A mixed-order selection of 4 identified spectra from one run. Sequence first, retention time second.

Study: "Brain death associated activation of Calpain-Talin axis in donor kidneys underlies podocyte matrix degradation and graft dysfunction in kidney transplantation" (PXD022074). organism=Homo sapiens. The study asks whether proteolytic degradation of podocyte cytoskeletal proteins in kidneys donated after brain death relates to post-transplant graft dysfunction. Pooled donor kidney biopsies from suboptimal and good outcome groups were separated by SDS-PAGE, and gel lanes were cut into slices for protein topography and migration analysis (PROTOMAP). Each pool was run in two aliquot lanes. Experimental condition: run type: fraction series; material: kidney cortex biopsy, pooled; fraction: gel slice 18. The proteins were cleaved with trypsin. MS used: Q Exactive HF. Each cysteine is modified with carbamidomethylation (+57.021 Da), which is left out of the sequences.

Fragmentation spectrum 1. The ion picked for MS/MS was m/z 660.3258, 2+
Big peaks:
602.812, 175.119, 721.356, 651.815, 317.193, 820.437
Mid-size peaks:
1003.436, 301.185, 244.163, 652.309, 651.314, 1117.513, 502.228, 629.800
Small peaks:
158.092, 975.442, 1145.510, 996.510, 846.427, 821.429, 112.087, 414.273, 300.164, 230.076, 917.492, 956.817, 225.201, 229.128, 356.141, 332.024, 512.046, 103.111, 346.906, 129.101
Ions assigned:
mz,ion
112.087,imm(R-NH3)
158.092,y1-NH3+
175.119,y1+
229.128,y2-NH3+
230.076,b2+
300.164,y3-NH3+
317.193,y3+
502.228,b9++
602.812,y11++
651.314,prec-H2O++
651.815,prec-NH3++
721.356,y7+
820.437,y8+
Ranked matches:
1) DNNRVGFAEAAR (confidence 0.98)
Recorded at 29.5 min

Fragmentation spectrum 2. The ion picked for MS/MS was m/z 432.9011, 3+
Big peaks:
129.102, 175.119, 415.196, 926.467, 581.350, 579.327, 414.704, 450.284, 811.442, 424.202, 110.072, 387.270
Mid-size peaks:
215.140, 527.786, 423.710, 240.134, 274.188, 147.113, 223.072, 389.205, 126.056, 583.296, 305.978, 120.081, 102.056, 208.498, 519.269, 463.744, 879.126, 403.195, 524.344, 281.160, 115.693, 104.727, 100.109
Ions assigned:
mz,ion
102.056,imm(E)
110.072,imm(H)
175.119,y1+
215.140,a2+
274.188,y2+
387.270,y3+
463.744,y8++
519.269,y9-NH3++
527.786,y9++
581.350,y5+
583.296,y10-H2O++
811.442,y7+
926.467,y8+
Ranked matches:
1) IEKDTEGHLVR (confidence 0.99)
Recorded at 22.9 min

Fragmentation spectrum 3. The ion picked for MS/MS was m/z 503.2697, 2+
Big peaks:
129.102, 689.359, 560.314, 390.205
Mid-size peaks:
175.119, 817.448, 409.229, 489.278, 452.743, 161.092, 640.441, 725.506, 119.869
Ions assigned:
mz,ion
161.092,a2+
175.119,y1+
390.205,y3+
409.229,y7++
452.743,y8++
489.278,y4+
560.314,y5+
689.359,y6+
817.448,y7+
Ranked matches:
1) TSKEAVSQR (confidence 0.99)
Recorded at 18.0 min

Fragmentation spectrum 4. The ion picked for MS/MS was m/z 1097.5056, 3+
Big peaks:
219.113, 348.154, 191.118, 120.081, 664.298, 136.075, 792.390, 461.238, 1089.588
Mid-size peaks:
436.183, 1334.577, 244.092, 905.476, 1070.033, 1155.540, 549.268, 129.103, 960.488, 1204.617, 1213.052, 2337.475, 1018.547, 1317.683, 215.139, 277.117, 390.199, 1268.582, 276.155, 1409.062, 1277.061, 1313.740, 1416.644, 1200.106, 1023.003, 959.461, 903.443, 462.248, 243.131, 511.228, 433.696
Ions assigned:
mz,ion
120.081,imm(F)
129.103,y1-H2O+
136.075,imm(Y)
191.118,a2+
215.139,internal EL-CO
219.113,b2+
243.131,internal EL
244.092,internal DQ
276.155,y2+
277.117,internal FE
348.154,b3+
390.199,internal FEL
436.183,y3+
461.238,b4+
549.268,y4+
664.298,y5+
792.390,y6+
905.476,y7+
959.461,y16++
1018.547,y8+
1089.588,y9+
1204.617,y10+
1317.683,y11+
Ranked matches:
1) AFELYDQDGNGYIDENELDALLKDLCEK (confidence 0.99)
Recorded at 77.2 min